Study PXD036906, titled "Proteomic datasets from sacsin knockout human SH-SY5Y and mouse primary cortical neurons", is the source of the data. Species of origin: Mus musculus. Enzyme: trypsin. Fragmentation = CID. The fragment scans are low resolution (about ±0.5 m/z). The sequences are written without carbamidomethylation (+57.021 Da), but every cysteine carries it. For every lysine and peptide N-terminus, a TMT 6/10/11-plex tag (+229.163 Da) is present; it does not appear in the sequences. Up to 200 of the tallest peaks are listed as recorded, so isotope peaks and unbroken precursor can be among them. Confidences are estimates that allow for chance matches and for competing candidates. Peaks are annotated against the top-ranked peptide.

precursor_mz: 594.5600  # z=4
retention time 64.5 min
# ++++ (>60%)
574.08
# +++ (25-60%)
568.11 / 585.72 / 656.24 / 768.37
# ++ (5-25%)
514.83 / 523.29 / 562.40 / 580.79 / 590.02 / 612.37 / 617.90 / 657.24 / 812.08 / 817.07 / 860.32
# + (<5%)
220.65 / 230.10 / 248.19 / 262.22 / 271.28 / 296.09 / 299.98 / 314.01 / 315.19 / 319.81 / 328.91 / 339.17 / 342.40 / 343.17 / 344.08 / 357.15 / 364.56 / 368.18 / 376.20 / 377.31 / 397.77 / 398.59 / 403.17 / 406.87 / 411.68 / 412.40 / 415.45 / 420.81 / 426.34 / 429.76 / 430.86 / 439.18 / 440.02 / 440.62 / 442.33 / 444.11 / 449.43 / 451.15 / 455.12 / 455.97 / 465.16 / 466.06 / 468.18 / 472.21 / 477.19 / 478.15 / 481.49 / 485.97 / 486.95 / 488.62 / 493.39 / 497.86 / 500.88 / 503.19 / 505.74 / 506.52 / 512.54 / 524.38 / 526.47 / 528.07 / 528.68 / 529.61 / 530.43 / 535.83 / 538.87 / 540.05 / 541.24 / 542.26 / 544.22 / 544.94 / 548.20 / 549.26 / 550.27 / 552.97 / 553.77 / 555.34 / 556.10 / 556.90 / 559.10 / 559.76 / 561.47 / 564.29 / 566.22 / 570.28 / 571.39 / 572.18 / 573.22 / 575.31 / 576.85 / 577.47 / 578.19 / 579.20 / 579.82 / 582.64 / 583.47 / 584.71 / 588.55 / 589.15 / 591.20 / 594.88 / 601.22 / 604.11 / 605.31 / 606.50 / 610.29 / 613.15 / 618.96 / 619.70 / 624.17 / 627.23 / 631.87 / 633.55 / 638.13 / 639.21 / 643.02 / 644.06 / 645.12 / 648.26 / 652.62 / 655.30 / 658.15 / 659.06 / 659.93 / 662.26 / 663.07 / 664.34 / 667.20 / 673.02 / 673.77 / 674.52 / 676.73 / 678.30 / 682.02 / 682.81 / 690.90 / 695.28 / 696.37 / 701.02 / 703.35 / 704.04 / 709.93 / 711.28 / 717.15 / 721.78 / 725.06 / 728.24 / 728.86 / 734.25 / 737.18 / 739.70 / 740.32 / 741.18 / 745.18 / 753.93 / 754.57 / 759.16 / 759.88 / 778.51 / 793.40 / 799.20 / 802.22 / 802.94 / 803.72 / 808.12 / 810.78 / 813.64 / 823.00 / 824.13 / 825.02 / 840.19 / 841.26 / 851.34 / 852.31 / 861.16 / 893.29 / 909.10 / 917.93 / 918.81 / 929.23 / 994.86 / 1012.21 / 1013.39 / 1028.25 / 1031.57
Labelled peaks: 343.17 [b(1)], 541.24 [b(3)], 542.26 [b(3) iso1], 568.11 [y(15)-H2O(3+)], 571.39 [b(9)(2+)], 574.08 [y(15)(3+)], 617.90 [y(10)(2+)], 656.24 [b(4)], 657.24 [b(4) iso1], 739.70 [y(12)(2+)], 740.32 [y(6)], 741.18 [y(6) iso1], 768.37 [y(13)(2+)], 812.08 [y(14)(2+)]
Peptide: LPTDPSGDEPIFHISHIDR
ID confidence: very strong
Theoretical neutral mass: 2374.2120 Da | Mass error: -0.5 ppm | Share of listed intensity explained: 50% | Bond coverage: 8 of 18 | From protein: Intersectin-1 (Itsn1, Q9Z0R4) | Location: 1522-1540 | Protein's organism: Mus musculus | Neutral mass: 2374.211 Da | Residues the ladder does not order: P2-T3, D8-E9, P10-H13, I14-R19